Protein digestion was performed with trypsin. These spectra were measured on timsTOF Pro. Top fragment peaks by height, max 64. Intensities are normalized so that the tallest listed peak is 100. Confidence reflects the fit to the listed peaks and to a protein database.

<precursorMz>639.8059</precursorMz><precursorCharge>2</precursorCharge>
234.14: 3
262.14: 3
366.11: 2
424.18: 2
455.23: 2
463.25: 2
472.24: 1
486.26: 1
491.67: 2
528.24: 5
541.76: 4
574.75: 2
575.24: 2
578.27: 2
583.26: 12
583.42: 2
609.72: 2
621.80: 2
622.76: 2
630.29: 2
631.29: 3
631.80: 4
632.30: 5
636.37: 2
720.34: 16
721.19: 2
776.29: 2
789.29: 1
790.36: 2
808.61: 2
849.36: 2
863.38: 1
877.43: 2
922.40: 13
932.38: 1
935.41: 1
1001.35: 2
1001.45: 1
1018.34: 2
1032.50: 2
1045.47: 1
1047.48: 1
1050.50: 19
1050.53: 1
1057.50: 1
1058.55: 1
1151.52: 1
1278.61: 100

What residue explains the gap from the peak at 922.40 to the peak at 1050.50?
Between the peaks lies a gap of 128.10, matching lysine (K), for which the residue mass is 128.09.

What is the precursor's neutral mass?
The calculation (m/z − 1.00728) × 2 returns 1277.597 Da.

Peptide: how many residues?
Residues: 11.

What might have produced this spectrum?
IDKDSEELDSK (confidence 0.99)

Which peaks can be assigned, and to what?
{"234.14": "y2", "472.24": "b4", "574.75": "y10-NH3++", "583.26": "y10++", "631.29": "precursor-NH3++", "720.34": "y6", "922.40": "y8", "1032.50": "y9-H2O", "1045.47": "b9", "1050.50": "y9", "1278.61": "precursor"}

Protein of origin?
Mediator of RNA polymerase II transcription subunit 4 (MED4, Q12343), residues 100 to 110.

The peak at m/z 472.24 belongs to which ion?
m/z: 472.24 | Ion: b4 | Description: the first 4 residues (IDKD), charge 1+